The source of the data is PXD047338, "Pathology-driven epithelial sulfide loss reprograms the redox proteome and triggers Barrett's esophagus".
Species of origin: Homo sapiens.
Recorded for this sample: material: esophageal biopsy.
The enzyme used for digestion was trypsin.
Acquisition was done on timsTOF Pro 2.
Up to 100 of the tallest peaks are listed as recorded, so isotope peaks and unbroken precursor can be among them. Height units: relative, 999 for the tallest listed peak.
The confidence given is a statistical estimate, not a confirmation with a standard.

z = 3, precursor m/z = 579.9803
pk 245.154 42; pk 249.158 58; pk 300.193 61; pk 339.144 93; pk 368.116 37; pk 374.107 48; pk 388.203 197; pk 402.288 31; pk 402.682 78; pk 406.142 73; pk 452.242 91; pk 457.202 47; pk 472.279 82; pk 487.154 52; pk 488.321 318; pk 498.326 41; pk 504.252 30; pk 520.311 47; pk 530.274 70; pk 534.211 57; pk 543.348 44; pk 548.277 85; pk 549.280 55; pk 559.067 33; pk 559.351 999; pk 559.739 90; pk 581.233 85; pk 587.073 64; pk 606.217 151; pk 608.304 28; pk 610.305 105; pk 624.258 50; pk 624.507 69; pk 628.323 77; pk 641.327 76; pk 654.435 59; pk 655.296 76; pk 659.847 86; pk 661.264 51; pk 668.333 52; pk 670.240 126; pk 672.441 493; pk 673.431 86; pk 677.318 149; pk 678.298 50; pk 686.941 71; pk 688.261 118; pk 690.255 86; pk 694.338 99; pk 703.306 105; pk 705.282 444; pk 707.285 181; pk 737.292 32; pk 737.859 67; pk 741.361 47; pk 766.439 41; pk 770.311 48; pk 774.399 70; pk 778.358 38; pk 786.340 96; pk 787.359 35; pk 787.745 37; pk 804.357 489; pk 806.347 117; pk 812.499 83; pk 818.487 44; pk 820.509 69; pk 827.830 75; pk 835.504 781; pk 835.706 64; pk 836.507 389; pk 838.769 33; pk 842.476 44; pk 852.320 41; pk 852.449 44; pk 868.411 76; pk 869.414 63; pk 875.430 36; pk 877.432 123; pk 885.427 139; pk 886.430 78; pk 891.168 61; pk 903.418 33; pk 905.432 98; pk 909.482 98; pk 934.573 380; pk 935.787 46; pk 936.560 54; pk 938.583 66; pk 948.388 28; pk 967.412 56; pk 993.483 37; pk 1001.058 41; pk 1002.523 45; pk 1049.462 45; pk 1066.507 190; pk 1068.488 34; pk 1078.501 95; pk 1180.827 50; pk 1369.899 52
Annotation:
y5: 559.351
y7: 835.504
y6: 672.441
b7: 804.357
b6: 705.282
y7 isotope: 836.507
y8: 934.573
y4: 488.321
b9: 1066.507
b5: 606.217
b8-18: 885.427
b6-17: 688.261
b7-18: 786.340
b8-18 isotope: 886.430
y6-18: 654.435
b9-17: 1049.462
y7-17: 818.487
a8: 875.430
b8: 903.418
Proposed sequence: TNDQM[Oxidation]VVVYLASLIR (confidence 99%)
Modified residues: oxidation on M5
Elemental formula: C76H128N20O24S
Monoisotopic mass: 1736.9131 Da
Error: +3.4 ppm
Matched intensity: 49%
Cleavages seen: 7 of 14
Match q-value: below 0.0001
Protein's organism: Homo sapiens
Precursor neutral mass: 1736.919 Da
Order not shown by the fragments: T1-M5, S12-R15